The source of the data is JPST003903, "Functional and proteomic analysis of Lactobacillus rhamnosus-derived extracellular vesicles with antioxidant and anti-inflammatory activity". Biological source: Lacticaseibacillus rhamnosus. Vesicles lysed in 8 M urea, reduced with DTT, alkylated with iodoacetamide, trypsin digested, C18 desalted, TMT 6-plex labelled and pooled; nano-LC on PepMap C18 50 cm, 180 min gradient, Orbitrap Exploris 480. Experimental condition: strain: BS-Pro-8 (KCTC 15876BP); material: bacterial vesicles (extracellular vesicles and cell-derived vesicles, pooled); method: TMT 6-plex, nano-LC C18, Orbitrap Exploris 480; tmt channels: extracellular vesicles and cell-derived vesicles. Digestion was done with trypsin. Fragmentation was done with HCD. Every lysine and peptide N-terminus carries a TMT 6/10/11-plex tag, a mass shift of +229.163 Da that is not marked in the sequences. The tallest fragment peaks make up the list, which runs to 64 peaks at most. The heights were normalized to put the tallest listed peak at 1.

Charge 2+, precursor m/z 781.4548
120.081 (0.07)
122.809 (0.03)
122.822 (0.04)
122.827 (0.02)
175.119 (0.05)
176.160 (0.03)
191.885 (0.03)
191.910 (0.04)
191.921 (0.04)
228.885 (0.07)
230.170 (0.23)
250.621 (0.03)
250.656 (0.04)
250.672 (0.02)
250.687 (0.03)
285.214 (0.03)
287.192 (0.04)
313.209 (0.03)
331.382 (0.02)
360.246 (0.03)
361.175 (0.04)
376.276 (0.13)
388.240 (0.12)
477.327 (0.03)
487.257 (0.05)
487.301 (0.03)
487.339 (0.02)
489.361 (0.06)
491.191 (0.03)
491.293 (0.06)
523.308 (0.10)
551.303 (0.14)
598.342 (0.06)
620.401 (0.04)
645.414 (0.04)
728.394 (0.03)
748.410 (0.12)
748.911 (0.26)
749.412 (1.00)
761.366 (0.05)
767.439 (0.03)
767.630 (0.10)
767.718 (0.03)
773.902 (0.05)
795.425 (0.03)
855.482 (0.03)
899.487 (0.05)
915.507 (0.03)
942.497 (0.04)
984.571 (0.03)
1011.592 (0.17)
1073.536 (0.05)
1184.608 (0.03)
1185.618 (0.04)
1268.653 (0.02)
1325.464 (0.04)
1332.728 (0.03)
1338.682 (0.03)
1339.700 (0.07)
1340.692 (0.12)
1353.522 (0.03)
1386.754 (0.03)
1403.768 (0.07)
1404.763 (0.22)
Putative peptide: GTYPFFMLK (confidence 90%)
PTMs: only the fixed ones
Elemental formula: C71[13C]8H118N12[15N]2O16S
Monoisotopic mass: 1560.8780 Da
Mass error: +10.9 ppm
Matched intensity: 27%
Cleavages seen: 7 of 8
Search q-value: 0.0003
Source protein: Glutamine--fructose-6-phosphate aminotransferase [isomerizing] (glmS, A0AAP8J3B0)
Protein's organism: Lacticaseibacillus rhamnosus
Peak assignments: 120.081 -> imm. F; 230.170 -> whole tag; 287.192 -> b1; 360.246 -> a2; 376.276 -> y1; 388.240 -> b2; 489.361 -> y2; 523.308 -> a3; 551.303 -> b3; 620.401 -> y3; 795.425 -> b5; 942.497 -> b6; 1011.592 -> y6; 1073.536 -> b7